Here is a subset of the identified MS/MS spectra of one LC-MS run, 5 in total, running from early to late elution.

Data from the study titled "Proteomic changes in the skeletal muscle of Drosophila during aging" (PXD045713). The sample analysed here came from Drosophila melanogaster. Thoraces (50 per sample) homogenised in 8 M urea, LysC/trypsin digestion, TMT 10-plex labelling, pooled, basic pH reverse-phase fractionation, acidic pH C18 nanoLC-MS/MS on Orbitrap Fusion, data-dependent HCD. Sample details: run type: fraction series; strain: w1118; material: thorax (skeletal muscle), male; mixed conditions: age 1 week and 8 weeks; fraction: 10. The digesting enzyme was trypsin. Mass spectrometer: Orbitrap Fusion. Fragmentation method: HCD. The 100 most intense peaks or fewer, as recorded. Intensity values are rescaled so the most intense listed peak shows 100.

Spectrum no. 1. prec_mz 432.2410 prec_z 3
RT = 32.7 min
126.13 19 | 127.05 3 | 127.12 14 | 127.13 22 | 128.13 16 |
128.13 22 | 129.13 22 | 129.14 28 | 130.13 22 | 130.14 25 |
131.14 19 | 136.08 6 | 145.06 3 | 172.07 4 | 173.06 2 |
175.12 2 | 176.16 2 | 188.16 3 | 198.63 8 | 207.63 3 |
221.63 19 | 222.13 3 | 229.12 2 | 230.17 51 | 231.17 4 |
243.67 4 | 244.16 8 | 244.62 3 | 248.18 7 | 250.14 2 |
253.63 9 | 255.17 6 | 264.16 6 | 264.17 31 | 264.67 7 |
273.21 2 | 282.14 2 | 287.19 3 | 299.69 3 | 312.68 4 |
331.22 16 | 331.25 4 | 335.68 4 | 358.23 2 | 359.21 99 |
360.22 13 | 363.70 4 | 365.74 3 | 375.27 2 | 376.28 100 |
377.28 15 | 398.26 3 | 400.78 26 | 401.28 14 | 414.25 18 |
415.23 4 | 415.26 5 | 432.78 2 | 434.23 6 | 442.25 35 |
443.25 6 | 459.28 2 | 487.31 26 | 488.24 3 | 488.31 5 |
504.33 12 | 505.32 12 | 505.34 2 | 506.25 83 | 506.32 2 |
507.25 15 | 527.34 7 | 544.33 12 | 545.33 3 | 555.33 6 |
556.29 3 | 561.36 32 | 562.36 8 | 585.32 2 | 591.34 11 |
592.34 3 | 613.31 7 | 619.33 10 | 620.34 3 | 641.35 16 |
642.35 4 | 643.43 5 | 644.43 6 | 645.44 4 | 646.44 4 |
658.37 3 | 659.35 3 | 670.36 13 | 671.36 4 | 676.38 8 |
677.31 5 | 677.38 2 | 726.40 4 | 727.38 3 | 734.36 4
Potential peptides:
#1 [+229.1629]-GM[+15.9949]EGGLEK[+229.1629], 99%
Chemical formula: C49[13C]8H97N11[15N]2O18S
Error: +0.6 ppm
Bonds covered: 5 of 7
Fragment ions:
376.28 → y1
505.32 → y2
287.19 → b1
434.23 → b2
677.31 → b5
487.31 → y2-H2O
244.16 → y2-H2O^2
556.29 → b4-CH4SO
613.31 → b5-CH4SO
726.40 → b6-CH4SO
230.17 → tag ion
126.13 → reporter ion
127.12 → reporter ion
127.13 → reporter ion
128.13 → reporter ion
128.13 → reporter ion
129.13 → reporter ion
129.14 → reporter ion
130.13 → reporter ion
130.14 → reporter ion
131.14 → reporter ion
231.17 → tag ion M+1
377.28 → y1 M+1
488.31 → y2-H2O M+1
506.32 → y2 M+1

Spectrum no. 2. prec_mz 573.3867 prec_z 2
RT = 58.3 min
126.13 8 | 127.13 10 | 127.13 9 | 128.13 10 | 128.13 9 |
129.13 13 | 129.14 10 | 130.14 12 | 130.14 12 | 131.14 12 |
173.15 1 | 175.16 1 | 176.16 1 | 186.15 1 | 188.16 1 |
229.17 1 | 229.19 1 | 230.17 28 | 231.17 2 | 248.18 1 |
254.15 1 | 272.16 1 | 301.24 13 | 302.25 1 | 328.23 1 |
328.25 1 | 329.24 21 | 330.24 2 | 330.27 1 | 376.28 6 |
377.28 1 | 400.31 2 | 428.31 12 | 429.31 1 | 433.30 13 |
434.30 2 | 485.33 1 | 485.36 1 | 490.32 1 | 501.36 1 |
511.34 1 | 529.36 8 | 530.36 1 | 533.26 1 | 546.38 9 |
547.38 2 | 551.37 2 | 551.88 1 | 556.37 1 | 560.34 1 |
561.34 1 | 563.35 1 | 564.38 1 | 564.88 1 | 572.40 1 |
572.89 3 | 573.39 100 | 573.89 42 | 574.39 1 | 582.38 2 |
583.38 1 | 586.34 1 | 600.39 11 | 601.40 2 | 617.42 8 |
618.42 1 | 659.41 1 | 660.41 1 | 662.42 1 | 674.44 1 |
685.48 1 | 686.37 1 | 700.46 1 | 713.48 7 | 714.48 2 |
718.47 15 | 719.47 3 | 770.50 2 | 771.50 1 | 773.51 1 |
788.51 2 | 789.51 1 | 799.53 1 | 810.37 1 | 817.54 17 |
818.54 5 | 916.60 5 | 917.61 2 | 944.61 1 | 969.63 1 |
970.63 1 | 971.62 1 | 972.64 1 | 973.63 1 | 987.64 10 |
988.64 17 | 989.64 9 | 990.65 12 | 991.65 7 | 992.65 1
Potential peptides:
#1 [+229.1629]-VVTALGK[+229.1629], 99%
Chemical formula: C47[13C]8H98N10[15N]2O13
Error: +0.3 ppm
Bonds covered: 6 of 6
Fragment ions:
376.28 → y1
433.30 → y2
546.38 → y3
617.42 → y4
718.47 → y5
817.54 → y6
329.24 → b1
428.31 → b2
529.36 → b3
600.39 → b4
713.48 → b5
770.50 → b6
700.46 → y5-H2O
799.53 → y6-H2O
511.34 → b3-H2O
582.38 → b4-H2O
301.24 → a1
400.31 → a2
501.36 → a3
572.40 → a4
685.48 → a5
564.38 → parent-H2O^2
573.39 → parent^2
254.15 → internal VTA-H2O
272.16 → internal VTA
230.17 → tag ion
126.13 → reporter ion
127.13 → reporter ion
127.13 → reporter ion
128.13 → reporter ion
128.13 → reporter ion
129.13 → reporter ion
129.14 → reporter ion
130.14 → reporter ion
130.14 → reporter ion
131.14 → reporter ion
231.17 → tag ion M+1
302.25 → a1 M+1
330.24 → b1 M+1
377.28 → y1 M+1
429.31 → b2 M+1
434.30 → y2 M+1
530.36 → b3 M+1
547.38 → y3 M+1
564.88 → parent-H2O^2 M+1
573.89 → parent^2 M+1
574.39 → parent^2 M+2
583.38 → b4-H2O M+1
601.40 → b4 M+1
618.42 → y4 M+1
714.48 → b5 M+1
719.47 → y5 M+1
771.50 → b6 M+1
818.54 → y6 M+1

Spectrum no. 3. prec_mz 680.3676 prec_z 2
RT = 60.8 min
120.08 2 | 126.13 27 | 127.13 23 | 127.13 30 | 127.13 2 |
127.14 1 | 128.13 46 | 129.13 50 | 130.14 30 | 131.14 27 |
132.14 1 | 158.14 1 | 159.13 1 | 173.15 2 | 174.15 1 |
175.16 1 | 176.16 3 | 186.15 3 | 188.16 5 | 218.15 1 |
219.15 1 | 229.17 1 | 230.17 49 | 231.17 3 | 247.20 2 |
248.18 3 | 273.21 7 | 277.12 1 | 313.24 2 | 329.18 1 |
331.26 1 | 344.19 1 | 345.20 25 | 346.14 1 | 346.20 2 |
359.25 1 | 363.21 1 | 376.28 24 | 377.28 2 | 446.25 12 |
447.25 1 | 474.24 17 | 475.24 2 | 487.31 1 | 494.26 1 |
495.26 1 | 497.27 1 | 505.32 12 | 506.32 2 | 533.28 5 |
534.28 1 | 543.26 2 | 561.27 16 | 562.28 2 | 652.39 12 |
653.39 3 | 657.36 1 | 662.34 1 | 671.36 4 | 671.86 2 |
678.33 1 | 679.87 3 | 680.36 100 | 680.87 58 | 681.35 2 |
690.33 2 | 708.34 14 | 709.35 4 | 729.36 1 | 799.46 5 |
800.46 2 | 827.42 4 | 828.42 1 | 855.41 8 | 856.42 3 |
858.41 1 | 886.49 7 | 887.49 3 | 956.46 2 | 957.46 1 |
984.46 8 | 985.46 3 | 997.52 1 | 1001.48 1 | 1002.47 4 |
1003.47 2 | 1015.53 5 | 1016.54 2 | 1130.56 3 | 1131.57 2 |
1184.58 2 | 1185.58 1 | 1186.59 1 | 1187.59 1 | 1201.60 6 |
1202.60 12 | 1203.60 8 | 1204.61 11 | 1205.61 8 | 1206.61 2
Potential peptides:
#1 [+229.1629]-DESFFEK[+229.1629], 90%
Chemical formula: C57[13C]8H96N10[15N]2O19
Error: +6.1 ppm
Bonds covered: 6 of 6
Fragment ions:
376.28 → y1
505.32 → y2
652.39 → y3
799.46 → y4
886.49 → y5
1015.53 → y6
345.20 → b1
474.24 → b2
561.27 → b3
708.34 → b4
855.41 → b5
984.46 → b6
359.25 → y1-NH3
487.31 → y2-H2O
997.52 → y6-H2O
543.26 → b3-H2O
690.33 → b4-H2O
446.25 → a2
533.28 → a3
827.42 → a5
956.46 → a6
671.36 → parent-H2O^2
680.36 → parent^2
277.12 → internal FE
120.08 → imm. F
230.17 → tag ion
126.13 → reporter ion
127.13 → reporter ion
127.13 → reporter ion
127.13 → reporter ion
127.14 → reporter ion
128.13 → reporter ion
129.13 → reporter ion
130.14 → reporter ion
131.14 → reporter ion
132.14 → reporter ion M+1
231.17 → tag ion M+1
346.20 → b1 M+1
377.28 → y1 M+1
447.25 → a2 M+1
475.24 → b2 M+1
506.32 → y2 M+1
534.28 → a3 M+1
562.28 → b3 M+1
653.39 → y3 M+1
671.86 → parent-H2O^2 M+1
680.87 → parent^2 M+1
709.35 → b4 M+1
800.46 → y4 M+1
828.42 → a5 M+1
856.42 → b5 M+1
887.49 → y5 M+1
957.46 → a6 M+1
985.46 → b6 M+1
1016.54 → y6 M+1

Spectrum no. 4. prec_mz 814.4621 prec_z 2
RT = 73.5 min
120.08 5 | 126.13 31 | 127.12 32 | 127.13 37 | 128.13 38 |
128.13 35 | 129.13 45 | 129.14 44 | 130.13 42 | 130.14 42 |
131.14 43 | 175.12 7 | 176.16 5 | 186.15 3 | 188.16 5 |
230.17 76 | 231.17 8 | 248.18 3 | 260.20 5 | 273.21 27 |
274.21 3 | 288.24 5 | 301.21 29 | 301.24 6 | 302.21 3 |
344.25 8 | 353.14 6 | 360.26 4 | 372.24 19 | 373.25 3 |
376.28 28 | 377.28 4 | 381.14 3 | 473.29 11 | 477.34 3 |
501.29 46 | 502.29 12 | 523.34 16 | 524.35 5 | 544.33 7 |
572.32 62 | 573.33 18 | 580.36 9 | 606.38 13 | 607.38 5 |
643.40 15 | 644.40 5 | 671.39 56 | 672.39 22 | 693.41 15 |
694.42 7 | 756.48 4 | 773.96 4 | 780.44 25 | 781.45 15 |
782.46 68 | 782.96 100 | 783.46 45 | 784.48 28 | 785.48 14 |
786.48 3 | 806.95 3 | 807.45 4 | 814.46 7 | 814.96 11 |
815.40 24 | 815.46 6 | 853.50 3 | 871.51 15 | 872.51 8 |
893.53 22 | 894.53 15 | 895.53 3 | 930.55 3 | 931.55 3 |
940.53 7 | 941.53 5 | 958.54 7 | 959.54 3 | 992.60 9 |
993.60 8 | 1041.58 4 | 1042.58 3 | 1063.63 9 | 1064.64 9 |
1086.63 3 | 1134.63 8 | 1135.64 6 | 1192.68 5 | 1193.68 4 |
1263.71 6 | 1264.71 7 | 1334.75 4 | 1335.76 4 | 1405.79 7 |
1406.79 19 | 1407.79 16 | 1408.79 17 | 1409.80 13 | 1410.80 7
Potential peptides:
#1 [+229.1629]-AAEAVLSSM[+15.9949]FK[+229.1629], 99%
Chemical formula: C67[13C]8H124N14[15N]2O21S
Error: +2.4 ppm
Bonds covered: 10 of 10
Fragment ions:
376.28 → y1
523.34 → y2
301.21 → b1
372.24 → b2
501.29 → b3
572.32 → b4
671.39 → b5
784.48 → b6
871.51 → b7
958.54 → b8
606.38 → y3-CH4SO
693.41 → y4-CH4SO
780.44 → y5-CH4SO
893.53 → y6-CH4SO
992.60 → y7-CH4SO
1063.63 → y8-CH4SO
1192.68 → y9-CH4SO
1263.71 → y10-CH4SO
853.50 → b7-H2O
940.53 → b8-H2O
1041.58 → b9-CH4SO
273.21 → a1
344.25 → a2
473.29 → a3
544.33 → a4
643.40 → a5
756.48 → a6
930.55 → a8
782.46 → parent-CH4SO^2
814.46 → parent^2
120.08 → imm. F
230.17 → tag ion
126.13 → reporter ion
127.12 → reporter ion
127.13 → reporter ion
128.13 → reporter ion
128.13 → reporter ion
129.13 → reporter ion
129.14 → reporter ion
130.13 → reporter ion
130.14 → reporter ion
131.14 → reporter ion
231.17 → tag ion M+1
274.21 → a1 M+1
302.21 → b1 M+1
373.25 → b2 M+1
377.28 → y1 M+1
502.29 → b3 M+1
524.35 → y2 M+1
573.33 → b4 M+1
607.38 → y3-CH4SO M+1
644.40 → a5 M+1
672.39 → b5 M+1
694.42 → y4-CH4SO M+1
781.45 → y5-CH4SO M+1
782.96 → parent-CH4SO^2 M+1
783.46 → parent-CH4SO^2 M+2
785.48 → b6 M+1
786.48 → b6 M+2
814.96 → parent^2 M+1
815.46 → parent^2 M+2
872.51 → b7 M+1
894.53 → y6-CH4SO M+1
895.53 → y6-CH4SO M+2
931.55 → a8 M+1
941.53 → b8-H2O M+1
959.54 → b8 M+1
993.60 → y7-CH4SO M+1
1042.58 → b9-CH4SO M+1
1064.64 → y8-CH4SO M+1
1193.68 → y9-CH4SO M+1
1264.71 → y10-CH4SO M+1

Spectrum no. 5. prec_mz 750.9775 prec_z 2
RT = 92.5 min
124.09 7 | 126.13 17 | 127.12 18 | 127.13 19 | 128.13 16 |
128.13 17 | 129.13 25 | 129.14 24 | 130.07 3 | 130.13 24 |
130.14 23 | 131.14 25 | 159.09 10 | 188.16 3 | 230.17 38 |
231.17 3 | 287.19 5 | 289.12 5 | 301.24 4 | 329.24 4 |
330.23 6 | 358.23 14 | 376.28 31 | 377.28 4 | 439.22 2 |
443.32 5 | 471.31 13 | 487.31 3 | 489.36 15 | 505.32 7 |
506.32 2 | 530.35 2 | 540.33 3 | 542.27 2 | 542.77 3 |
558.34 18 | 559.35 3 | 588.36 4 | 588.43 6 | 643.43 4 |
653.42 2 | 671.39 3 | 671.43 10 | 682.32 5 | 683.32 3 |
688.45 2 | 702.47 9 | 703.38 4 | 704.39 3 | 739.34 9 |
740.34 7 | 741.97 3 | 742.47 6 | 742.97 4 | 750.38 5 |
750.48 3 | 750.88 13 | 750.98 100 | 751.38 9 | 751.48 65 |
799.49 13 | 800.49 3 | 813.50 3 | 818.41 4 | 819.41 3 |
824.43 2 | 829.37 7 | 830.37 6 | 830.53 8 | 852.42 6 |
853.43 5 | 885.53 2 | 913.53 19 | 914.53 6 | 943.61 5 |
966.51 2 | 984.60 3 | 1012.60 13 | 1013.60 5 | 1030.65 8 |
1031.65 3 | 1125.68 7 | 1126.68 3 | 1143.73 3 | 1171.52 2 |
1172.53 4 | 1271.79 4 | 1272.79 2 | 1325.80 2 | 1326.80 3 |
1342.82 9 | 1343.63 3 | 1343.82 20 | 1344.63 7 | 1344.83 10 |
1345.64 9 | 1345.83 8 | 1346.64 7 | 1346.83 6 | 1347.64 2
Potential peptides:
#1 [+229.1629]-GALSLQNVLK[+229.1629], 99%
Chemical formula: C62[13C]8H123N15[15N]2O18
Error: -2.4 ppm
Bonds covered: 9 of 9
Fragment ions:
376.28 → y1
489.36 → y2
588.43 → y3
702.47 → y4
830.53 → y5
943.61 → y6
1030.65 → y7
1143.73 → y8
287.19 → b1
358.23 → b2
471.31 → b3
558.34 → b4
671.43 → b5
799.49 → b6
913.53 → b7
1012.60 → b8
1125.68 → b9
813.50 → y5-NH3
540.33 → b4-H2O
653.42 → b5-H2O
330.23 → a2
443.32 → a3
530.35 → a4
643.43 → a5
885.53 → a7
984.60 → a8
741.97 → parent-H2O^2
742.47 → parent-NH3^2
750.98 → parent^2
230.17 → tag ion
126.13 → reporter ion
127.12 → reporter ion
127.13 → reporter ion
128.13 → reporter ion
128.13 → reporter ion
129.13 → reporter ion
129.14 → reporter ion
130.13 → reporter ion
130.14 → reporter ion
131.14 → reporter ion
231.17 → tag ion M+1
377.28 → y1 M+1
559.35 → b4 M+1
742.97 → parent-NH3^2 M+1
751.48 → parent^2 M+1
800.49 → b6 M+1
914.53 → b7 M+1
1013.60 → b8 M+1
1031.65 → y7 M+1
1126.68 → b9 M+1